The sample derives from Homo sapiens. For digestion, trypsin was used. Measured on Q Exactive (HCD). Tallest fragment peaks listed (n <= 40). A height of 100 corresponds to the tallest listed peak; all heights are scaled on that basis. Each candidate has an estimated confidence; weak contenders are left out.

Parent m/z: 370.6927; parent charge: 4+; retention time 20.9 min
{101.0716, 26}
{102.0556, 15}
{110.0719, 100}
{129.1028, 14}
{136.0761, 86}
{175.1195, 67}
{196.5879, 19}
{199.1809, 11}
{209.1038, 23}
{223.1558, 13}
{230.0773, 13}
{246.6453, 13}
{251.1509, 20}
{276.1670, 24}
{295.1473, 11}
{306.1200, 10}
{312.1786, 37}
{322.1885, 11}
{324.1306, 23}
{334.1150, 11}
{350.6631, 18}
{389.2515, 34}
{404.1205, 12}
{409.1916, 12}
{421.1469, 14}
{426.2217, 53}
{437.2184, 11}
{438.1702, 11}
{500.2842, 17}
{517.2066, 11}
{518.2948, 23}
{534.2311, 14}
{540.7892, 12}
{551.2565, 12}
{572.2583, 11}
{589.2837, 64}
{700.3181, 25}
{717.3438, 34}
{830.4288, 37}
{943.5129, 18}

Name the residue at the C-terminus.
That is arginine (R).

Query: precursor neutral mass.
It is 1478.742 Da, since (m/z − 1.00728) × 4 gives that value.

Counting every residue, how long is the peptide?
Residues: 12.

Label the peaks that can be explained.
175.1195 -> y1, 312.1786 -> y2, 426.2217 -> y3, 589.2837 -> y4, 295.1473 -> y4^2, 717.3438 -> y5, 830.4288 -> y6, 943.5129 -> y7, 540.7892 -> y8^2, 409.1916 -> y3-NH3, 572.2583 -> y4-NH3, 700.3181 -> y5-NH3, 350.6631 -> y5-NH3^2, 209.1038 -> internal AH, 223.1558 -> internal HL-CO, 230.0773 -> internal ND, 251.1509 -> internal HL, 322.1885 -> internal AHL, 324.1306 -> internal DAH, 437.2184 -> internal DAHL, 518.2948 -> internal LLQY, 101.0716 -> imm(Q), 110.0719 -> imm(H), 136.0761 -> imm(Y)

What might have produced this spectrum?
VNDAHLLQYNHR (0.99)